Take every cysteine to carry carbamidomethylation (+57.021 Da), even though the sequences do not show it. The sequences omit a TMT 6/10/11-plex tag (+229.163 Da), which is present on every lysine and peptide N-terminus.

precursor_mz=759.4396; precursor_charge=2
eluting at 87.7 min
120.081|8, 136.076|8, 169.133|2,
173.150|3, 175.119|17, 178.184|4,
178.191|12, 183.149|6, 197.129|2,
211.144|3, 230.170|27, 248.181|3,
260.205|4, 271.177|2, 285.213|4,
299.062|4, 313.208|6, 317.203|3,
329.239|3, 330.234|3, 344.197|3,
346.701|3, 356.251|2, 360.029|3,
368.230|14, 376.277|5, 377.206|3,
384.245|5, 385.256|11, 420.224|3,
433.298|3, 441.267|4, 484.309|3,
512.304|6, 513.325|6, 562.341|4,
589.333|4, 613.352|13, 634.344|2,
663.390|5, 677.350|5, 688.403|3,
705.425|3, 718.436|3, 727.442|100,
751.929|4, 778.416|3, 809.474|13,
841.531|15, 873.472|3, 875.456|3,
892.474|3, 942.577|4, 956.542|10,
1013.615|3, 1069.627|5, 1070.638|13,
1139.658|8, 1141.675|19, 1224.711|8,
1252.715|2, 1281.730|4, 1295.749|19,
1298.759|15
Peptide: M[Oxidation]AGATPVFIPLR (99%)
Modifications: oxidation on M1
Formula: C67[13C]4H117N16[15N]O17S
Explained intensity: 65%
Bonds covered: 8 of 11
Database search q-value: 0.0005
Protein: Kynurenine--oxoglutarate transaminase 3 (KYAT3, Q6YP21)
Residues: 168-179
Taxon: Homo sapiens
Measured neutral mass: 1516.865 Da
Residues whose order the peaks leave open: P6-V7, F8-I9, P10-L11
Peak labels:
| m/z | ion |
|---|---|
| 120.081 | imm(F) |
| 169.133 | PV-CO internal |
| 175.119 | y1 |
| 183.149 | IP-CO internal |
| 197.129 | PV internal |
| 211.144 | IP internal |
| 230.170 | whole tag |
| 271.177 | y2-NH3 |
| 344.197 | PVF internal |
| 368.230 | y3-NH3 |
| 377.206 | b1 |
| 384.245 | b2-CH4SO |
| 385.256 | y3 |
| 441.267 | b3-CH4SO |
| 512.304 | b4-CH4SO |
| 562.341 | y11-H2O(2+) |
| 613.352 | b5-CH4SO |
| 677.350 | b5 |
| 727.442 | p-CH4SO(2+) |
| 809.474 | b7-CH4SO |
| 841.531 | y7 |
| 873.472 | b7 |
| 942.577 | y8 |
| 956.542 | b8-CH4SO |
| 1013.615 | y9 |
| 1069.627 | b9-CH4SO |
| 1070.638 | y10 |
| 1141.675 | y11 |

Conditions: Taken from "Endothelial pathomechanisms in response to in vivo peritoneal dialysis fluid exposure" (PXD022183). In terms of species, the sample is from Homo sapiens. Cleavage enzyme: trypsin. Fragmentation: HCD; instrument: Q Exactive.